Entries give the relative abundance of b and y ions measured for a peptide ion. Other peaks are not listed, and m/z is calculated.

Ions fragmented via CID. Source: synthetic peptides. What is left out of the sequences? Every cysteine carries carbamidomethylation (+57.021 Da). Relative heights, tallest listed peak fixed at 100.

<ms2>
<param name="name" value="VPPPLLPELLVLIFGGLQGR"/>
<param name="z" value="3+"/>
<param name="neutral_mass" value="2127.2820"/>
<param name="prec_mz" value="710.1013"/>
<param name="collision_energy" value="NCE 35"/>
<mz_values>232.140 237.145 265.656 294.167 294.181 360.199 367.701 391.234 424.243 473.283 480.785 504.318 530.305 530.319 586.861 587.326 617.402 643.403 714.455 734.394 756.451 843.497 847.478 869.535 918.061 956.582 960.562 966.588 1015.114 1059.631 1069.666 1168.734 1172.715 1281.818 1285.799 1394.902 1511.894 1541.971 1656.013</mz_values>
<intensity_values>14.8 0.1 0.1 0.8 0.8 21.9 3.8 0.3 4.2 21.7 3.5 2.3 63.4 63.4 1.0 100.0 4.8 2.4 0.3 65.5 1.1 1.1 22.7 0.4 0.9 4.7 8.1 10.2 0.6 1.1 12.1 20.0 0.1 22.4 0.2 5.8 0.1 0.7 0.1</intensity_values>
<label>"y2" "y4++" "y5++" "y6++" "b3" "y3" "y7++" "b4" "y8++" "y4" "y9++" "b5" "y5" "y10++" "y11++" "y6" "b6" "y12++" "b7" "y7" "y14++" "b8" "y8" "y16++" "y17++" "b9" "y9" "y18++" "y19++" "y10" "b10" "b11" "y11" "b12" "y12" "b13" "y14" "b14" "b16"</label>
</ms2>

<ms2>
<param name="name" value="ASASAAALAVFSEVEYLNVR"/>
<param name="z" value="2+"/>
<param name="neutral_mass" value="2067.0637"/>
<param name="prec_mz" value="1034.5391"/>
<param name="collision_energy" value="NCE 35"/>
<mz_values>317.146 388.183 388.230 459.220 501.314 530.257 643.341 664.378 713.372 714.378 769.914 793.420 805.433 813.446 892.489 955.505 960.515 999.021 1021.531 1047.547 1108.563 1176.589 1255.632 1275.658 1354.700 1404.701 1425.737 1538.821 1567.764 1609.858 1680.848 1680.896 1751.933 1794.891 1893.959</mz_values>
<intensity_values>0.3 40.3 40.3 1.2 35.0 2.0 9.0 100.0 3.1 11.2 0.2 62.4 1.9 25.7 43.8 0.2 30.0 2.5 39.2 4.7 83.8 11.3 86.9 32.1 50.3 63.2 40.6 8.0 35.8 3.8 49.1 49.1 0.4 14.0 16.3</intensity_values>
<label>"b4" "b5" "y3" "b6" "y4" "b7" "b8" "y5" "y12++" "b9" "y13++" "y6" "y14++" "b10" "y7" "y18++" "b11" "y19++" "y8" "b12" "y9" "b13" "y10" "b14" "y11" "b15" "y12" "y13" "b16" "y14" "b17" "y15" "y16" "b18" "b19"</label>
</ms2>

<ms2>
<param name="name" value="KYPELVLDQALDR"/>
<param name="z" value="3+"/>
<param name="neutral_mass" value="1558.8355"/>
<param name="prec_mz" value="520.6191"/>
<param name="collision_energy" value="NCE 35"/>
<mz_values>175.119 195.113 202.119 237.637 290.146 292.166 301.666 316.176 359.180 365.710 389.218 403.230 415.722 422.252 465.256 474.267 479.766 518.261 543.795 579.314 586.320 602.326 631.345 634.846 635.856 693.369 716.378 717.353 730.413 830.437 843.497 929.505 958.524 1042.589 1086.583 1157.620 1171.632 1268.684</mz_values>
<intensity_values>6.9 0.1 1.1 0.5 48.1 11.6 7.6 3.1 22.9 45.7 1.4 100.0 54.4 69.6 10.8 61.7 42.0 0.1 59.4 83.8 17.7 36.6 43.5 11.6 48.8 24.5 7.8 63.3 91.9 32.2 20.3 1.5 6.9 0.1 0.5 0.8 0.1 0.1</intensity_values>
<label>"y1" "b3++" "y3++" "y4++" "y2" "b2" "y5++" "b5++" "y6++" "b6++" "b3" "y3" "y7++" "b7++" "y8++" "y4" "b8++" "b4" "b9++" "b10++" "y10++" "y5" "b5" "y11++" "b11++" "b12++" "y12++" "y6" "b6" "y7" "b7" "y8" "b8" "y9" "b9" "b10" "y10" "y11"</label>
</ms2>

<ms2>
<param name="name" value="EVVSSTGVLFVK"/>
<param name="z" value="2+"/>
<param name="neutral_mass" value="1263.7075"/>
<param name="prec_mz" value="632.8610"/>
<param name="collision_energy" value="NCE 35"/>
<mz_values>229.118 246.181 328.187 331.715 382.239 393.250 415.219 425.755 502.251 506.334 518.805 568.340 603.298 660.320 662.424 759.388 763.471 850.503 872.472 937.535 1019.541 1036.604 1118.609 1135.672</mz_values>
<intensity_values>17.0 14.8 11.6 0.1 0.6 48.3 5.7 0.4 4.0 52.4 36.2 6.4 6.2 1.5 62.2 7.0 50.8 50.4 13.0 100.0 7.0 61.1 9.1 0.3</intensity_values>
<label>"b2" "y2" "b3" "y6++" "y7++" "y3" "b4" "y8++" "b5" "y4" "y10++" "y11++" "b6" "b7" "y6" "b8" "y7" "y8" "b9" "y9" "b10" "y10" "b11" "y11"</label>
</ms2>

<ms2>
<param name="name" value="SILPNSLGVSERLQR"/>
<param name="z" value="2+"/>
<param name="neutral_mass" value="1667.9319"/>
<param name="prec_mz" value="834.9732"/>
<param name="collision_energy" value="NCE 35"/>
<mz_values>303.178 314.207 411.260 416.262 444.257 472.767 525.303 529.309 572.363 572.825 612.335 627.346 678.373 701.405 725.419 734.915 782.441 788.437 791.457 881.509 887.506 944.527 968.541 1057.611 1097.584 1144.643 1253.685 1258.686 1355.739 1366.769 1468.823 1494.828</mz_values>
<intensity_values>6.2 2.5 2.1 16.7 2.1 6.1 7.0 4.2 41.4 41.4 4.8 3.3 100.0 7.9 9.5 52.7 8.3 19.3 16.2 3.8 4.9 13.9 1.2 2.4 2.4 5.6 11.2 2.5 15.8 2.8 2.0 47.0</intensity_values>
<label>"y2" "b3" "b4" "y3" "y7++" "y8++" "b5" "y9++" "y4" "y10++" "b6" "b12++" "y12++" "y5" "b7" "y13++" "b8" "y6" "y14++" "b9" "y7" "y8" "b10" "y9" "b11" "y10" "b12" "y11" "y12" "b13" "y13" "b14"</label>
</ms2>

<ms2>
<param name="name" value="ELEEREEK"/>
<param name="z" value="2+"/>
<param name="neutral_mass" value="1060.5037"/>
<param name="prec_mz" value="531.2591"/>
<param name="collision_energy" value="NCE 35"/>
<mz_values>243.134 276.155 281.153 329.164 372.177 405.198 410.196 458.206 466.738 501.219 561.299 657.320 690.342 786.363 819.384 915.405 932.468</mz_values>
<intensity_values>26.0 72.0 4.4 16.6 22.5 14.4 39.1 41.0 97.1 60.8 29.2 11.7 46.5 100.0 64.7 60.6 15.1</intensity_values>
<label>"b2" "y2" "y4++" "b5++" "b3" "y3" "y6++" "b7++" "y7++" "b4" "y4" "b5" "y5" "b6" "y6" "b7" "y7"</label>
</ms2>

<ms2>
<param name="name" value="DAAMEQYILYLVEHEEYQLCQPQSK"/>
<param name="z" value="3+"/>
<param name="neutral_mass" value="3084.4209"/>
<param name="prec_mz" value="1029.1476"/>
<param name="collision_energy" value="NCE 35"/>
<mz_values>362.203 374.176 389.149 430.718 459.256 518.192 576.279 587.315 646.250 705.322 747.345 773.851 809.313 838.373 838.903 860.429 887.907 903.424 922.398 944.449 967.946 988.488 1035.482 1049.477 1082.523 1113.507 1139.065 1151.551 1170.049 1198.545 1220.596 1250.064 1280.594 1284.626 1311.629 1314.093 1349.147 1362.620 1409.637 1410.697 1414.667 1426.649 1470.165 1485.704 1539.740 1546.695 1675.738 1676.799 1774.807 1805.841 1887.891 1934.884</mz_values>
<intensity_values>0.5 0.2 4.2 0.4 28.1 4.5 3.7 7.0 3.6 0.5 37.9 12.5 7.1 8.3 8.3 24.6 21.0 1.1 8.3 24.2 13.4 13.5 2.3 7.8 32.1 21.8 40.5 12.4 33.1 6.5 47.8 10.5 2.9 56.0 7.5 8.7 100.0 0.5 2.5 4.8 50.0 3.7 5.6 0.1 1.8 1.3 0.9 1.2 0.3 0.6 0.1 2.7</intensity_values>
<label>"y3" "y6++" "b4" "y7++" "y4" "b5" "y9++" "y5" "b6" "y11++" "y6" "y12++" "b7" "y13++" "b14++" "y7" "y14++" "b15++" "b8" "y15++" "b16++" "y8" "b9" "b17++" "y17++" "b18++" "y18++" "y9" "b19++" "b10" "y19++" "b20++" "y10" "y20++" "b11" "b21++" "y21++" "b22++" "y11" "b12" "y22++" "b23++" "b24++" "y24++" "b13" "y12" "y13" "b14" "y14" "b15" "y15" "b16"</label>
</ms2>

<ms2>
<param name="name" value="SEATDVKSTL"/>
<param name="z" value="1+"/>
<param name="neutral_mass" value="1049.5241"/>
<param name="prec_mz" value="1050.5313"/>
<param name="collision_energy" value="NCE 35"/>
<mz_values>389.167 448.277 504.194 547.345 603.262 662.372 731.357 763.420 818.389 834.457 919.437 963.499</mz_values>
<intensity_values>2.4 56.9 14.4 31.6 61.3 11.6 19.0 12.9 100.0 31.8 76.2 0.5</intensity_values>
<label>"b4" "y4" "b5" "y5" "b6" "y6" "b7" "y7" "b8" "y8" "b9" "y9"</label>
</ms2>